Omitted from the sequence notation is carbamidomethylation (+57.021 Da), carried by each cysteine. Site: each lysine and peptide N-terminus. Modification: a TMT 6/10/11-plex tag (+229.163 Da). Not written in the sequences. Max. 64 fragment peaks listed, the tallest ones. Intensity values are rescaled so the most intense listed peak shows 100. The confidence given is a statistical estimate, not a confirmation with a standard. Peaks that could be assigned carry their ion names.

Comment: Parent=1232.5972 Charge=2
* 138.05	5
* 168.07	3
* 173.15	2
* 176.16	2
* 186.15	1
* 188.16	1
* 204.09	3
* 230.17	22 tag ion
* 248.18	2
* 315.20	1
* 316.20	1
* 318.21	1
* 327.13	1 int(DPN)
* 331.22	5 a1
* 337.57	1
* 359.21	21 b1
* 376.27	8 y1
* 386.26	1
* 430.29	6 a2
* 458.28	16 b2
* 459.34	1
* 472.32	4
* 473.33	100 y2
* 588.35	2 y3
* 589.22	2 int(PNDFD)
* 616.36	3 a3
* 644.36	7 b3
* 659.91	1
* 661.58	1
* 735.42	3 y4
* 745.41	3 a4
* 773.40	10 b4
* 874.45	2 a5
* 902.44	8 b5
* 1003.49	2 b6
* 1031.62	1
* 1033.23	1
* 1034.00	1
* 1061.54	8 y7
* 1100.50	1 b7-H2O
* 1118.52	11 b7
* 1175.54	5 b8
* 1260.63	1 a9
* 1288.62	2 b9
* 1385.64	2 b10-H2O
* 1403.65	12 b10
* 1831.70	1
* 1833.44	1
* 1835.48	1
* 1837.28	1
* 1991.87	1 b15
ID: EVWEETDGLDPNDFDPK [99%]
PTMs: only the fixed ones
Formula: C104[13C]8H164N22[15N]2O38
Precursor error: -2.0 ppm
Precursor neutral mass: 2463.180 Da
Residues the ladder does not order: P11-D13

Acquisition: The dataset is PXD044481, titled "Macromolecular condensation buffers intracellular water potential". The biological source of the sample is Mus musculus. Experimental condition: material: primary lung fibroblasts; tmt channels: control, hypoosmotic, hyperosmotic, low temperature, high temperature (duplicates) mixed in one run. Proteins were digested with trypsin. MS/MS on Q Exactive, fragmentation by HCD.